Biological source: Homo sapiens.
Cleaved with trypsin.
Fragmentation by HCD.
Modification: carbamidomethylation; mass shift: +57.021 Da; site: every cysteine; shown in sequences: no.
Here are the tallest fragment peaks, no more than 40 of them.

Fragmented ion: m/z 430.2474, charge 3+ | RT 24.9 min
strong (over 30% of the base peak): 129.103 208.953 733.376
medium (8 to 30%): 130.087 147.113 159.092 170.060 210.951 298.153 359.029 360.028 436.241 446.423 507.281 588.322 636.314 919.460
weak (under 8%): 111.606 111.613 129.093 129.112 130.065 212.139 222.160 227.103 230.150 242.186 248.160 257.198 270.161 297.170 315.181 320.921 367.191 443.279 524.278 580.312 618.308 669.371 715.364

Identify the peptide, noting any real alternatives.
LKKWPEASTTK, 99%

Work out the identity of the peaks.
y(1)-H2O at 129.10, y(1)-NH3 at 130.09, y(1) at 147.11, Imm-W at 159.09, internal PE at 227.10, y(2)-H2O at 230.15, b(2) at 242.19, y(2) at 248.16, internal KK at 257.20, internal KW at 315.18, y(7)++ at 367.19, y(4) at 436.24, internal KKW at 443.28, y(5) at 507.28, y(9)++ at 524.28, y(10)++ at 588.32, y(6)-H2O at 618.31, y(6) at 636.31, y(7)-H2O at 715.36, y(7) at 733.38, y(8) at 919.46

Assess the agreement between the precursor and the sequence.
The error is +1.3 ppm relative to the theoretical m/z of 430.2468.

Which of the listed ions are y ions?
y1, y2, y4, y5, y6, y7, y8, y9 and y10.

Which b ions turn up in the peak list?
b2.